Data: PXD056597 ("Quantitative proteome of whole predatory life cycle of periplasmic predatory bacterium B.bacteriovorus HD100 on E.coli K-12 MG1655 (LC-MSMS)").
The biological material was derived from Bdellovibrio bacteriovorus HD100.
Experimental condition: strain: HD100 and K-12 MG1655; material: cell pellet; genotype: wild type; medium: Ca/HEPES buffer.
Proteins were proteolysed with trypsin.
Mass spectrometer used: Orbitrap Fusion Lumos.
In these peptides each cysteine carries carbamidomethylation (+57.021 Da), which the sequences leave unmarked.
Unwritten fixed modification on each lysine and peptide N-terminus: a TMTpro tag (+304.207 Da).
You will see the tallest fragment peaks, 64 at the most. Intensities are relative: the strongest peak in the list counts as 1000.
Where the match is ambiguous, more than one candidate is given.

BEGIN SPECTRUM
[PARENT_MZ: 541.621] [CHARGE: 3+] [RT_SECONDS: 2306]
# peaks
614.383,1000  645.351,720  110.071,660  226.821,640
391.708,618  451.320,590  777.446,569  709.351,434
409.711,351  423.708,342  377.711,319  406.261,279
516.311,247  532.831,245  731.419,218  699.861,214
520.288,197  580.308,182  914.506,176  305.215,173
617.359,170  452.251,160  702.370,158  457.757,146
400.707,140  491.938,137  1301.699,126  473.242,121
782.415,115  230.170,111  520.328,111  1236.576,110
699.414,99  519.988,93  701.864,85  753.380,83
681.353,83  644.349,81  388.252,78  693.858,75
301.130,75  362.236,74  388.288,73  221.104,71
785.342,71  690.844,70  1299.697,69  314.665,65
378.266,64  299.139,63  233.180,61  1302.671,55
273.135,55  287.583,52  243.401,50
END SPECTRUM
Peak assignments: 110.07 (H immonium) | 305.22 (intact tag) | 423.71 (b4^2) | 451.32 (y1) | 452.25 (b1) | 457.76 (y4^2) | 516.31 (b2-CH4SO) | 520.29 (p-CH4SO^3) | 580.31 (b2) | 614.38 (y2) | 645.35 (b3-CH4SO) | 681.35 (a3) | 709.35 (b3) | 777.45 (y3) | 782.42 (b4-CH4SO) | 914.51 (y4)
Top candidate: M(ox)QEHYYK
Estimated confidence: very strong, 99%
Also possible: n/a
Modified residues: oxidation on M1
Explained intensity: 51%
Bonds covered: 6 of 6
Protein: DNA-directed RNA polymerase subunit alpha (rpoA, Q6MJ36)
Residues the ladder does not order: none